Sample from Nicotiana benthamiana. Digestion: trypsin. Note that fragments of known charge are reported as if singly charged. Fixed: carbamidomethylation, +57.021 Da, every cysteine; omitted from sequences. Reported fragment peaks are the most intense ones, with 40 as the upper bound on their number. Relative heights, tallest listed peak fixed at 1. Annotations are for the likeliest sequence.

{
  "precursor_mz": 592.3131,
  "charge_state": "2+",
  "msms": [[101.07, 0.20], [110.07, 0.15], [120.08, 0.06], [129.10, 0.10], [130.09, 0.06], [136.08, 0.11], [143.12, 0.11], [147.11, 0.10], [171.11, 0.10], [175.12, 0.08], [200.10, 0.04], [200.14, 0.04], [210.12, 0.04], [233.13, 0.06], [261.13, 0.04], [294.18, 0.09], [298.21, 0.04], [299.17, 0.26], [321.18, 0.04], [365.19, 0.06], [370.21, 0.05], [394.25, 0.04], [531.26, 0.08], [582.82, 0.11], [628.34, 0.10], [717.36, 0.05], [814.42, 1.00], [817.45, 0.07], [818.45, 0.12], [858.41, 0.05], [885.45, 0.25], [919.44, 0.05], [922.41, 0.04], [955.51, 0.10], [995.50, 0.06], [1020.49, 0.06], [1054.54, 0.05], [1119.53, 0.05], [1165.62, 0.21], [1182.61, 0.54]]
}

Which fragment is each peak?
[(175.12, "y1"), (531.26, "y5"), (717.36, "y7"), (814.42, "y8"), (885.45, "y9"), (171.11, "b2"), (299.17, "b3"), (370.21, "b4"), (995.50, "y10-H2O"), (143.12, "a2"), (200.10, "QA internal"), (101.07, "imm. Q")]

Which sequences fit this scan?
* GLQAPSVGNGQR | 99%

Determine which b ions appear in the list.
b2, b3 and b4.